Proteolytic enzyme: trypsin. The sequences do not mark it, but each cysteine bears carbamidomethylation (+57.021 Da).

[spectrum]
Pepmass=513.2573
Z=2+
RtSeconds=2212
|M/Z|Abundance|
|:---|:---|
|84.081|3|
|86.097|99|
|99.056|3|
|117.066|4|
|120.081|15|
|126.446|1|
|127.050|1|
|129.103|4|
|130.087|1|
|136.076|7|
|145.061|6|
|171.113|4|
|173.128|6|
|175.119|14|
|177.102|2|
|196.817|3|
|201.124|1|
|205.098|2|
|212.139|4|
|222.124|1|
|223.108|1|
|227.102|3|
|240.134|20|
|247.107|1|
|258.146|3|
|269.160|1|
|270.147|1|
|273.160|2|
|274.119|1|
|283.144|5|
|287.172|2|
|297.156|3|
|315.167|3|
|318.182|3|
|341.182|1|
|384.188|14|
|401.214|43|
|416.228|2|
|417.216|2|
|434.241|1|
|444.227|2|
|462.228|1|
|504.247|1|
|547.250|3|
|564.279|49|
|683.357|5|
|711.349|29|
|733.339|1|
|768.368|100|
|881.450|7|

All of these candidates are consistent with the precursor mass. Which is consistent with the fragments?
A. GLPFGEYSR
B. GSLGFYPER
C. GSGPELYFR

B.

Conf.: high
Interpreted peaks: 86.097 is Imm-L/I | 117.066 is a(2) | 120.081 is Imm-F | 127.050 is b(2)-18 | 136.076 is Imm-Y | 145.061 is b(2) | 171.113 is internal-LG | 173.128 is internal-SL-28 | 175.119 is y(1) | 177.102 is internal-GF-28 | 201.124 is internal-SL | 205.098 is internal-GF | 227.102 is internal-PE | 240.134 is b(3)-18 | 258.146 is b(3) | 287.172 is a(4) | 297.156 is b(4)-18 | 315.167 is b(4) | 318.182 is internal-LGF | 384.188 is y(3)-17 | 401.214 is y(3) | 444.227 is b(5)-18 | 504.247 is prec-18(2+) | 547.250 is y(4)-17 | 564.279 is y(4) | 711.349 is y(5) | 768.368 is y(6) | 881.450 is y(7)